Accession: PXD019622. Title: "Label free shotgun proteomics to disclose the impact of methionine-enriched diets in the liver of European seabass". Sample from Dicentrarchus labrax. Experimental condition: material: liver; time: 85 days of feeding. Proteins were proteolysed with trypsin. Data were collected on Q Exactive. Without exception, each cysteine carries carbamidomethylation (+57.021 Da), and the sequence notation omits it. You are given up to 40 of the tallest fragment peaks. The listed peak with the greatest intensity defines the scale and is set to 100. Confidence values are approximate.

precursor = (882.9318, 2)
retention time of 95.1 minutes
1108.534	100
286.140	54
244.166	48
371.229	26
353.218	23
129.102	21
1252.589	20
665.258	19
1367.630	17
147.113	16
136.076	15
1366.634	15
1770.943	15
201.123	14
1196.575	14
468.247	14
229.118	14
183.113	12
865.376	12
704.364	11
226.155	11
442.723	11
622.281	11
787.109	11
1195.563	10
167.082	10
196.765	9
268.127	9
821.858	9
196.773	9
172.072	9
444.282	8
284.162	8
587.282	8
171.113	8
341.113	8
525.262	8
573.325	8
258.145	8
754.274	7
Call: LDGLNGSPSGYMESLPK
P(correct): 0.99
Modified residues: none
Formula: C76H121N19O27S
Calculated mass: 1763.8400 Da
Intensity explained: 68%
Bond coverage: 11 of 16
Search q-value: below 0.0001
From protein: Nucleosome assembly protein 1-like 1 (nap1l1, A0A8C4DS60)
Taxon: Dicentrarchus labrax
Observed mass: 1763.849 Da
Order not fixed by the main ion series: L1-D2, P8-Y11, S14-L15
Labelled peaks: 147.113 y1 +K; 244.166 y2 +P; 444.282 y4 +SL; 573.325 y5 +E; 704.364 y6 +M; 1108.534 y10; 1195.563 y11 +S; 1252.589 y12 +G; 1366.634 y13 +N; 229.118 b2 +LD; 286.140 b3 +G; 129.102 y1-H2O; 226.155 y2-H2O; 268.127 b3-H2O; 201.123 a2; 258.145 a3; 171.113 int GL; 172.072 int NG; 665.258 int PSGYME; 136.076 imm(Y); 1196.575 y11 M+1; 1367.630 y13 M+1